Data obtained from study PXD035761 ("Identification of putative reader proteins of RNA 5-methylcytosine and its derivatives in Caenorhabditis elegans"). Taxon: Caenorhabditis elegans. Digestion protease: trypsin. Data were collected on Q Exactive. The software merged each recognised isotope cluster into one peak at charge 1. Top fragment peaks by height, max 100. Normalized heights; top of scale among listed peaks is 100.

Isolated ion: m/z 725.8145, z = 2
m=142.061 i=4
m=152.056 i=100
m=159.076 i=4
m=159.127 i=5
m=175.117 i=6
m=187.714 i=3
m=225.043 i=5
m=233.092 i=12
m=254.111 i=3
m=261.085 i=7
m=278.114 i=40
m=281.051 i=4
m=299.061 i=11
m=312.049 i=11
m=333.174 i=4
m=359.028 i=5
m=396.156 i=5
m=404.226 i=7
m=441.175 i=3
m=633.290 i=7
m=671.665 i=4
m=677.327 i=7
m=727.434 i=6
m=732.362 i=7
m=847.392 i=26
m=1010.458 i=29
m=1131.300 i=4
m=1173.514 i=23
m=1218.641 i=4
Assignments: 175.12 y1 +R; 404.23 y4 +TGA; 633.29 y6 +ND; 732.36 y7 +V; 847.39 y8 +D; 1010.46 y9 +Y; 1173.51 y10 +Y; 278.11 b2 +YN; 441.18 b3 +Y; 261.09 b2-NH3; 159.08 int(TG)
Peptide matches:
- YNYYDVNDTGAR | 0.99
PTMs: none; Chemical formula: C63H87N17O23; Share of listed intensity explained: 45%; Backbone bonds with an ion: 7 of 11; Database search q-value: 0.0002; Protein match: NADH dehydrogenase [ubiquinone] 1 alpha subcomplex subunit 9, mitochondrial (nduf-9, Q9N3H3); Order not shown by the fragments: Y1-N2, N7-D8, T9-A11